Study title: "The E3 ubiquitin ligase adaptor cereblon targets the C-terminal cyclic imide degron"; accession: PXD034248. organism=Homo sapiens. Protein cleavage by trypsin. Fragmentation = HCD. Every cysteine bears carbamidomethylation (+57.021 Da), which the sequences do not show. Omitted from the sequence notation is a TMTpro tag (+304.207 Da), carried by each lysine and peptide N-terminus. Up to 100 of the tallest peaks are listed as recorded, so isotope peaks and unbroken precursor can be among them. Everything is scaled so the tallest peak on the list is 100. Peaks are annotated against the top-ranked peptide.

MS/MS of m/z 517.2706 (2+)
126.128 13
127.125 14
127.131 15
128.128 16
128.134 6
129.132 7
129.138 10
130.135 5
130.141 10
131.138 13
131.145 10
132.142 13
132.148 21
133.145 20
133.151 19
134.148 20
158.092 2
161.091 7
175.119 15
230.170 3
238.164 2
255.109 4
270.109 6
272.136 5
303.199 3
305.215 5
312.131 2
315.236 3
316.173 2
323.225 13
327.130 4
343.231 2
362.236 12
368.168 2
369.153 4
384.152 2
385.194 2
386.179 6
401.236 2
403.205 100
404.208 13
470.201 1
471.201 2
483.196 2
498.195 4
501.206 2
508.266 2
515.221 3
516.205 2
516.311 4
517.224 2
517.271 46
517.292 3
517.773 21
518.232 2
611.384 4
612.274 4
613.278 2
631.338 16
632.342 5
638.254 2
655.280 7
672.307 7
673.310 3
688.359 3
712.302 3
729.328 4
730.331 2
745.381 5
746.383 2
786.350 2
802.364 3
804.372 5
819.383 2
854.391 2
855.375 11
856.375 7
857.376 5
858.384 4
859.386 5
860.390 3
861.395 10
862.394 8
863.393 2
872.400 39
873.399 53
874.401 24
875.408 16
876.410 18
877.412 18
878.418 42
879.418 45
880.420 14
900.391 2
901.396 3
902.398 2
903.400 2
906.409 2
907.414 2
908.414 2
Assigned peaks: 126.128 is reporter ion | 127.125 is reporter ion | 127.131 is reporter ion | 128.128 is reporter ion | 128.134 is reporter ion | 129.132 is reporter ion | 129.138 is reporter ion | 130.135 is reporter ion | 130.141 is reporter ion | 131.138 is reporter ion | 131.145 is reporter ion | 132.142 is reporter ion | 132.148 is reporter ion | 133.145 is reporter ion | 133.151 is reporter ion | 134.148 is reporter ion | 158.092 is y(1)-NH3 | 175.119 is y(1) | 270.109 is PGD internal | 272.136 is y(2)-NH3 | 305.215 is whole tag | 327.130 is PGDG internal | 362.236 is b(1) | 384.152 is PGDGG internal | 385.194 is y(4)-H2O | 386.179 is y(4)-NH3 | 403.205 is y(4) | 404.208 is y(4) isotope | 498.195 is PGDGGN internal | 501.206 is y(5)-NH3 | 508.266 is precursor-H2O²⁺ | 517.271 is precursor²⁺ | 517.773 is precursor²⁺ isotope | 631.338 is b(4) | 632.342 is b(4) isotope | 655.280 is y(7)-NH3 | 672.307 is y(7) | 673.310 is y(7) isotope | 688.359 is b(5) | 745.381 is b(6) | 746.383 is b(6) isotope
Best candidate: GPGDGGNR
P(correct): 0.99
Molecular formula: C35[13C]7H69N13[15N]2O15
Calculated monoisotopic mass: 1032.5273 Da
Precursor mass error: -0.6 ppm
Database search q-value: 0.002
Precursor neutral mass: 1032.527 Da
Stretches of unproven order: P2-D4